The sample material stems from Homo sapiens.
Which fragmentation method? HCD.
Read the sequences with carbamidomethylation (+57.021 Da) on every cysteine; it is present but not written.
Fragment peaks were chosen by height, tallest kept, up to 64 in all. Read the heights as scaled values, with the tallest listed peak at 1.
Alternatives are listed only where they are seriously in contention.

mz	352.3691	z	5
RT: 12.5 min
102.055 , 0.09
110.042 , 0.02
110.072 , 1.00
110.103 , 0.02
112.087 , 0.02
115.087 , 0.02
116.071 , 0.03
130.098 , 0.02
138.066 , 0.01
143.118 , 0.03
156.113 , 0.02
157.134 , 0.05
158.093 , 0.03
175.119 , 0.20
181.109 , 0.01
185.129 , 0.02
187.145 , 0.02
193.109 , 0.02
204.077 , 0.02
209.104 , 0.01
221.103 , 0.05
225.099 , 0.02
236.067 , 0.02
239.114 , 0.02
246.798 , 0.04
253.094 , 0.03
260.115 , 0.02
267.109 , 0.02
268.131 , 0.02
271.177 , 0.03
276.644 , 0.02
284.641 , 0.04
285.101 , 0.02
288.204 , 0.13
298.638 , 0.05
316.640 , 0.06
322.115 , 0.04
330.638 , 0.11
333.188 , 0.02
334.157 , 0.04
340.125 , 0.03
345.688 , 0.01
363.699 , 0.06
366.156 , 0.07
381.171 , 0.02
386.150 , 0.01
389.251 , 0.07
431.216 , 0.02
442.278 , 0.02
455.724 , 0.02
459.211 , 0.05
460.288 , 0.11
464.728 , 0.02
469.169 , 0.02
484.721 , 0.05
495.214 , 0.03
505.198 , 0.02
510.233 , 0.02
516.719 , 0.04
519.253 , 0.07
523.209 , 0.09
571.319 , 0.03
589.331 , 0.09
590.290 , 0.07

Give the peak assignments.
[(175.12, "y1+"), (288.20, "y2+"), (389.25, "y3+"), (460.29, "y4+"), (589.33, "y5+"), (363.70, "y6++"), (464.73, "y8++"), (285.10, "b2+"), (386.15, "b3+"), (523.21, "b4+"), (330.64, "b5++"), (366.16, "b6++"), (459.21, "b8++"), (516.72, "b9++"), (158.09, "y1-NH3+"), (271.18, "y2-NH3+"), (442.28, "y4-H2O+"), (571.32, "y5-H2O+"), (455.72, "y8-H2O++"), (221.10, "b2-CH4SO+"), (505.20, "b4-H2O+"), (495.21, "a4+"), (181.11, "int. HA-CO"), (209.10, "int. HA"), (225.10, "int. DH-CO"), (239.11, "int. TH"), (253.09, "int. DH"), (267.11, "int. HE"), (322.12, "int. SDH-H2O"), (340.13, "int. SDH"), (469.17, "int. SDHE"), (102.06, "E immonium"), (110.07, "H immonium"), (112.09, "R-NH3 immonium")]

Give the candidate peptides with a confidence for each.
1) HM(ox)THHAVSDHEATLR, almost certain, 99%

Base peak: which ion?
mz=110.072; ion=H immonium; description=the immonium ion of histidine

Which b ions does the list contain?
b2, b3, b4, b5, b6, b8 and b9.